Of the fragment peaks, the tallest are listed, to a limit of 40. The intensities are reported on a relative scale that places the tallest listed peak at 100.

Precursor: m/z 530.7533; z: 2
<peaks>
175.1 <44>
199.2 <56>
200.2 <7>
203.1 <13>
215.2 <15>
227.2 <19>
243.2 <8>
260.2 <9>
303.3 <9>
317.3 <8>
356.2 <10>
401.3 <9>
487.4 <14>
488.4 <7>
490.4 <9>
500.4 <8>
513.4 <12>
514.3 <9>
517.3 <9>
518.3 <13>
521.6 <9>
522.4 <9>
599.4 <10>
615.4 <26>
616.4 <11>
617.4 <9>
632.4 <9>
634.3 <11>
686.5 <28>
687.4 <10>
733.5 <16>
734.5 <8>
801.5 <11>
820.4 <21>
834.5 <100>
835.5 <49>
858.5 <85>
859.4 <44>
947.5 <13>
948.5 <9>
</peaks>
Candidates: {"AMGDAPEEIK": "99%"}
Modifications: none
Chemical formula: C44H73N11O17S
Matched intensity: 40%
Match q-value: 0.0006
Order not fixed by the main ion series: A1-M2, E7-K10
Assigned peaks: 175.1 [a2] | 203.1 [b2] | 260.2 [b3 or y2] | 401.3 [y7²⁺] | 500.4 [y4-H2O] | 518.3 [y4] | 615.4 [y5] | 616.4 [y5+i] | 686.5 [y6] | 687.4 [y6+i] | 801.5 [y7] | 858.5 [y8] | 859.4 [y8+i]

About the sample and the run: Recorded for this sample: organism: enrichment culture (Acetobacterium wieringae and Comamonas sp.); material: cells; medium: H2/bicarbonate minimal medium; treatment: no isoprene; time: 10 days. The digesting enzyme was trypsin. These are HCD spectra acquired on Orbitrap Fusion Lumos. Fragment tolerance: 0.5 m/z.